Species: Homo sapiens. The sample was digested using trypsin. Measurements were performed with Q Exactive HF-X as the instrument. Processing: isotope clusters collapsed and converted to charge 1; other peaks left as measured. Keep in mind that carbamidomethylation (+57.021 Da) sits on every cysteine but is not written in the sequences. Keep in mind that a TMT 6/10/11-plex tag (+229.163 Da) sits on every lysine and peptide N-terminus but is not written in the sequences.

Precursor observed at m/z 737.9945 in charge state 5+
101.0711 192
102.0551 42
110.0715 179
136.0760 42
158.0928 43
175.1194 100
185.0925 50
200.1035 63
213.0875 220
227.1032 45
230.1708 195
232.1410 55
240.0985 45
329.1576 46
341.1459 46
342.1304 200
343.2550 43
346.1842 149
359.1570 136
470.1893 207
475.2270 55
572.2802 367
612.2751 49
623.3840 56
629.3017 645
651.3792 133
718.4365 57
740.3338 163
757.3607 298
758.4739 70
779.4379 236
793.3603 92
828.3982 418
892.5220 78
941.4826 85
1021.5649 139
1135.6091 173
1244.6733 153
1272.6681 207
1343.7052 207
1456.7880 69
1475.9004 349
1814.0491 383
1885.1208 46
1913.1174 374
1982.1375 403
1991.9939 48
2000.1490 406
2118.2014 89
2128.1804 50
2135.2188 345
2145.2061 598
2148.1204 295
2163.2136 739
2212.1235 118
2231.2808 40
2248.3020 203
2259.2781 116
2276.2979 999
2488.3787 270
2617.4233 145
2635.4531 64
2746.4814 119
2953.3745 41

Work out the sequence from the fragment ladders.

The neutral mass is 3684.936 Da for the 5+ precursor at m/z 737.9945.

y series, C-terminal end first, starting from the mass of water plus a proton (19.018):
y1 175.1194: +156.1016 = R
y2 232.1410: +57.0216 = G
y3 346.1842: +114.0432 = N
y4 475.2270: +129.0428 = E
y5 572.2802: +97.0532 = P
y6 629.3017: +57.0215 = G
y7 757.3607: +128.0590 = Q
y8 828.3982: +71.0375 = A
y9 941.4826: +113.0844 = L/I
Step from the final y ion to the whole peptide (MH+): 2744.46 = an unassigned stretch

Series: b; read from: N-terminus; start: a proton (1.007):
b1 343.2550: +342.2477 = L/I with the terminal +229.16
b 651.3792: +308.1242 = an unassigned stretch
b 779.4379: +128.0587 = Q
b 892.5220: +113.0841 = L/I
b 1021.5649: +129.0429 = E
b 1135.6091: +114.0442 = N
b 1272.6681: +137.0590 = H
b 1343.7052: +71.0371 = A
b 1456.7880: +113.0828 = L/I
b 1814.0491: +357.2611 = K(+229.16)
b 1913.1174: +99.0683 = V
b 2000.1490: +87.0316 = S
b 2163.2136: +163.0646 = Y
b 2276.2979: +113.0843 = L/I
b 2488.3787: +212.0808 = a gap that could be D + P
b 2617.4233: +129.0446 = E

b 2617.4233 plus y 941.4826 differs from the neutral mass plus two protons by 128.04 = Q

Combined: L[gap 308.1242]QLENHALKVSYL[gap 212.0808]EQLAQGPENGR. These steps give only the mass of each gap. L = Leu or Ile.

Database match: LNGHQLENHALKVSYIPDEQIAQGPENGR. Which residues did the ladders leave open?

NGH weighs 308.123, for the gap of 308.1242.
PD weighs 212.080, for the gap of 212.0808.
Calculated mass 3684.938 Da; observed 3684.936 Da.

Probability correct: 0.99
Ions assigned: Q immonium (101.07) | E immonium (102.06) | H immonium (110.07) | Y immonium (136.08) | y1-NH3 (158.09) | y1 (175.12) | int. PD-CO (185.09) | int. AQ (200.10) | int. PD (213.09) | int. PE (227.10) | cleaved tag (230.17) | y2 (232.14) | y3-NH3 (329.16) | int. PEN (341.15) | int. PDE (342.13) | b1 (343.26) | y3 (346.18) | int. PDEQ (470.19) | y4 (475.23) | y5 (572.28) | y6-NH3 (612.28) | a4 (623.38) | y6 (629.30) | b4 (651.38) | y7-NH3 (740.33) | y7 (757.36) | b5 (779.44) | y8 (828.40) | b6 (892.52) | y9 (941.48) | b7 (1021.56) | b8 (1135.61) | a9 (1244.67) | b9 (1272.67) | b10 (1343.71) | b11 (1456.79) | b12 (1814.05) | a13 (1885.12) | b13 (1913.12) | b14-H2O (1982.14) | b14 (2000.15) | a15 (2135.22) | b15-H2O (2145.21) | b15 (2163.21) | a16 (2248.30) | b16-NH3 (2259.28) | b16 (2276.30) | b18 (2488.38) | b19 (2617.42)